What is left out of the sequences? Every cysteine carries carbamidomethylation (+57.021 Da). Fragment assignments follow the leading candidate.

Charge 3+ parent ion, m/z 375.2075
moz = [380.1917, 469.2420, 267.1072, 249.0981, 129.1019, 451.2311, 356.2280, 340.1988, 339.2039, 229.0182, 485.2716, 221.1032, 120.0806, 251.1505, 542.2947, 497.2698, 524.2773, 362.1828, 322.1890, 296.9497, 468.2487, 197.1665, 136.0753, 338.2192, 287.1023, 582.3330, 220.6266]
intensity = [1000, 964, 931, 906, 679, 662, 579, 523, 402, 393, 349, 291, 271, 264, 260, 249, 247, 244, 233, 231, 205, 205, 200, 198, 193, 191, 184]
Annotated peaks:
internal EH-H2O	249.0981
internal HL	251.1505
internal EH	267.1072
y_3-H2O	322.1890
b_3-H2O	338.2192
b_3-NH3	339.2039
y_3	340.1988
b_3	356.2280
internal LEH-H2O	362.1828
internal LEH	380.1917
y_4-H2O	451.2311
b_4-NH3	468.2487
y_4	469.2420
b_4	485.2716
b_5-H2O	524.2773
b_5	542.2947
y_5	582.3330
Top hit: KINEGLEHLA
Probability: 99%
Formula: C49H82N14O16
Precursor error: -2.4 ppm
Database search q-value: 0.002
Protein: Gamma-soluble NSF attachment protein (NAPG, Q99747)
Location: 5-14
Organism: Homo sapiens
Measured neutral mass: 1122.601 Da

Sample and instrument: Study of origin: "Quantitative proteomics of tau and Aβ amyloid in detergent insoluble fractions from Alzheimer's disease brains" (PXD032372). The sample was prepared from Homo sapiens. The digesting enzyme was Lys-N. Instrument: Orbitrap Eclipse (fragmentation by HCD).